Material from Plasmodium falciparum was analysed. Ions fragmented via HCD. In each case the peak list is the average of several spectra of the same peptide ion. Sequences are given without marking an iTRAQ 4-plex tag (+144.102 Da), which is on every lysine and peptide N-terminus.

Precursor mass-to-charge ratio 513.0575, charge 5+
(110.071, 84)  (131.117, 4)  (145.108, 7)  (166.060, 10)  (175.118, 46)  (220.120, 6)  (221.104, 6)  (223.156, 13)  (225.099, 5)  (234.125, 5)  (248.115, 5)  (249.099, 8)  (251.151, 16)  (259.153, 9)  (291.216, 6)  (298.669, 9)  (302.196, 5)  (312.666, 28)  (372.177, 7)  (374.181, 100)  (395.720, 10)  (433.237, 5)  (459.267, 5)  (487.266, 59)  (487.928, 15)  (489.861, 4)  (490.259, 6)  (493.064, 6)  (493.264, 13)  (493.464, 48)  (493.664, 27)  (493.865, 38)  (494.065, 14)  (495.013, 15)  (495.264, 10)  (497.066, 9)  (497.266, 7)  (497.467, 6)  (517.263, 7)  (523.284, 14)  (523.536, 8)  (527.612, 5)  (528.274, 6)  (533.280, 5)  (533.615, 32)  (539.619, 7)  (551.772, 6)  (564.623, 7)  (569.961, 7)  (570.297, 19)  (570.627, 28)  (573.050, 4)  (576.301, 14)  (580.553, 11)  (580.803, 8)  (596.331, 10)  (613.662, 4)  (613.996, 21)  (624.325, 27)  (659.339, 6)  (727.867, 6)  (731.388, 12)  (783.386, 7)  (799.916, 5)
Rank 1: NDIHIQHSKS(ph)NENKNDR
How sure: 0.75
Other candidates: NDIHIQHS(ph)KSNENKNDR (0.25)
Annotation (top candidate): 175.12 is y1+, 395.72 is y5++, 517.26 is y7++, 259.15 is b1+, 374.18 is b2+, 487.27 is b3+, 624.33 is b4+, 312.67 is b4++, 433.24 is b6++, 551.77 is y8-H3PO4++, 731.39 is y10-H3PO4++, 799.92 is y11-H3PO4++, 459.27 is a3+, 596.33 is a4+, 493.46 is parent-H3PO4^5, 223.16 is internal IH-CO, 225.10 is internal HS, 251.15 is internal IH, 110.07 is H immonium, 145.11 is intact tag, 493.66 is parent-H3PO4^5 iso1, 493.87 is parent-H3PO4^5 iso2, 494.07 is parent-H3PO4^5 iso3